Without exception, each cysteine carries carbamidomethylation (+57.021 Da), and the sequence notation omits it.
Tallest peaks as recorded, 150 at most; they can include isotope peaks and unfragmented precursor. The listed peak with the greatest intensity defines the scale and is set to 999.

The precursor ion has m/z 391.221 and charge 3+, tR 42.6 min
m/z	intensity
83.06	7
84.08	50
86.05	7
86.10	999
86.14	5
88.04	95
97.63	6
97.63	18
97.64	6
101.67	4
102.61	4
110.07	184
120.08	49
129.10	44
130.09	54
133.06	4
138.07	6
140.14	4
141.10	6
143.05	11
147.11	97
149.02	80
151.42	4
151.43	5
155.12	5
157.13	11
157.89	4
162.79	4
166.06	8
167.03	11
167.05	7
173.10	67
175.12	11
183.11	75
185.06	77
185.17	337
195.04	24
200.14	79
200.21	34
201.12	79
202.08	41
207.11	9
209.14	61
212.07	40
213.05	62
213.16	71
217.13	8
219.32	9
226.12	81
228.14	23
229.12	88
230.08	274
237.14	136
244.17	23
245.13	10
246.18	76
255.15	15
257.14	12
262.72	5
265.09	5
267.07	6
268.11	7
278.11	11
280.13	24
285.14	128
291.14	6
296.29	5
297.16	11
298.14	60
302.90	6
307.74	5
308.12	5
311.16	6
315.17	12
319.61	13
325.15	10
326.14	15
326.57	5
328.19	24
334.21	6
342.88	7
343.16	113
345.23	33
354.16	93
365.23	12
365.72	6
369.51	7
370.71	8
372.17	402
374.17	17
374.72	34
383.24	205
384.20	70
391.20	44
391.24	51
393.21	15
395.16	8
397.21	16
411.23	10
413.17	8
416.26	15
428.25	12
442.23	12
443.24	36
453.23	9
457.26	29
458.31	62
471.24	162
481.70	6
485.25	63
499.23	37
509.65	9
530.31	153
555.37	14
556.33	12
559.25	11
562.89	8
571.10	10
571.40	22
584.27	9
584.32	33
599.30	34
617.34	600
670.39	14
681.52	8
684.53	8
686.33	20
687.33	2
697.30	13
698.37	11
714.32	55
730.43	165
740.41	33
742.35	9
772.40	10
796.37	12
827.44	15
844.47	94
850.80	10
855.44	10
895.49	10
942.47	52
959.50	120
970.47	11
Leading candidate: VLDNISFHVK [secure]
Elemental formula: C54H86N14O15
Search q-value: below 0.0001
Protein: ABC transporter ATP-binding protein (FUT82_14270, A0A0B7GV16)
Observed mass: 1170.641 Da
Marked peaks: Imm-L/I at 86.10 | y5 at 617.34 | int SFH at 372.17 | a2 at 185.17 | int DN at 230.08 | y3 at 383.24 | Imm-H at 110.07 | y6 at 730.43 | int SFHV at 471.24 | y4 at 530.31 | int HV at 237.14 | int FH at 285.14 | y8 at 959.50 | int LDN at 343.16 | y1 at 147.11 | Imm-D at 88.04 | y7 at 844.47 | int SFH-H2O at 354.16 | int LD at 229.12 | int NI-CO at 200.14 | int IS at 201.12 | y2 at 246.18 | int IS-H2O at 183.11 | b2 at 213.16 | int FHV at 384.20 | int ISFH at 485.25 | int HV-CO at 209.14 | y1-NH3 at 130.09 | y8-NH3 at 942.47 | Imm-K-NH3 at 84.08 | Imm-F at 120.08 | y1-H2O at 129.10 | int DN-CO at 202.08 | b3 at 328.19 | int NI at 228.14 | y7-NH3 at 827.44 | y3-H2O at 365.23 | int FH-CO at 257.14 | b4 at 442.23 | int NIS at 315.17 | int NIS-H2O at 297.16 | y6 2+ at 365.72

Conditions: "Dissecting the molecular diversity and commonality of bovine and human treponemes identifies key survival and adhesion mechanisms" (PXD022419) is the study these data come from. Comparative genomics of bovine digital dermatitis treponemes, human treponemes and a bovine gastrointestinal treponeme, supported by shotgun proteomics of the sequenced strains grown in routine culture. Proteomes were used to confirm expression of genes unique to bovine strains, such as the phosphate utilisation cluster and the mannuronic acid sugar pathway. The protease used was trypsin. Instrument used: Q Exactive.